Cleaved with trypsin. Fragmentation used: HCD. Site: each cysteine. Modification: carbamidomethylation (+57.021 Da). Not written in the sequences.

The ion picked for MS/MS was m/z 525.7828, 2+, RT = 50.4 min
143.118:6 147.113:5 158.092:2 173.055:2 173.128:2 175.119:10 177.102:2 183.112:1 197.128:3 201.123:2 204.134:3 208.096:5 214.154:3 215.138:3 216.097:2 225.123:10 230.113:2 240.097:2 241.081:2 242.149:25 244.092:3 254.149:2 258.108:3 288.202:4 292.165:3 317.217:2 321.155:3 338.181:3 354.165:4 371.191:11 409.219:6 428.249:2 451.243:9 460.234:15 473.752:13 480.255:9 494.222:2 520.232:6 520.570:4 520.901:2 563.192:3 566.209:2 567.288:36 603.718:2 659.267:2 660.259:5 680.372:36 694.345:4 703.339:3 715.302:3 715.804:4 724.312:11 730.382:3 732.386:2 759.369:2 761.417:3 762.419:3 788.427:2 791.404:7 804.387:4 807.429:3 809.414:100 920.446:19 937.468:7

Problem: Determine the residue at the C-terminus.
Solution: Arginine (R).

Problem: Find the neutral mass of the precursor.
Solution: The m/z less the proton mass (1.00728), all multiplied by 2, is 1049.551 Da.

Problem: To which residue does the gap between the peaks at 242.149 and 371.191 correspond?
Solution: A gap of 129.042 fits glutamate (E), residue mass 129.043.

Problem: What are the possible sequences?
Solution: LQELSAAYR, probability 0.99

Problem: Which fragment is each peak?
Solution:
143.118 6 ?
147.113 5 ?
158.092 2 y1-NH3
173.055 2 ?
173.128 2 internal-LS-CO
175.119 10 y1
177.102 2 ?
183.112 1 internal-LS-H2O
197.128 3 ?
201.123 2 internal-LS
204.134 3 ?
208.096 5 ?
214.154 3 a2
215.138 3 ?
216.097 2 ?
225.123 10 b2-NH3
230.113 2 internal-SAA
240.097 2 internal-QE-H2O
241.081 2 ?
242.149 25 b2
244.092 3 ?
254.149 2 ?
258.108 3 internal-QE
288.202 4 ?
292.165 3 ?
317.217 2 ?
321.155 3 y2-NH3
338.181 3 y2
354.165 4 b3-NH3
371.191 11 b3
409.219 6 y3
428.249 2 ?
451.243 9 ?
460.234 15 y8-H2O++
473.752 13 ?
480.255 9 y4
494.222 2 ?
520.232 6 ?
520.570 4 ?
520.901 2 ?
563.192 3 ?
566.209 2 ?
567.288 36 y5
603.718 2 ?
659.267 2 ?
660.259 5 ?
680.372 36 y6
694.345 4 ?
703.339 3 ?
715.302 3 ?
715.804 4 ?
724.312 11 ?
730.382 3 ?
732.386 2 ?
759.369 2 ?
761.417 3 ?
762.419 3 ?
788.427 2 ?
791.404 7 y7-H2O
804.387 4 ?
807.429 3 ?
809.414 100 y7
920.446 19 y8-NH3
937.468 7 y8

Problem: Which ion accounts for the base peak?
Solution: The annotation at m/z 809.414 is y7, which stands for the last 7 residues (ELSAAYR), charge 1+.

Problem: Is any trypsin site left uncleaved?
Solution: Missed sites: 0.

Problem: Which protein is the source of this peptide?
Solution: mRNA (2'-O-methyladenosine-N(6)-)-methyltransferase (PCIF1, Q9H4Z3), residues 660 to 668.

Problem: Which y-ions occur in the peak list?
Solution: y1, y2, y3, y4, y5, y6, y7 and y8.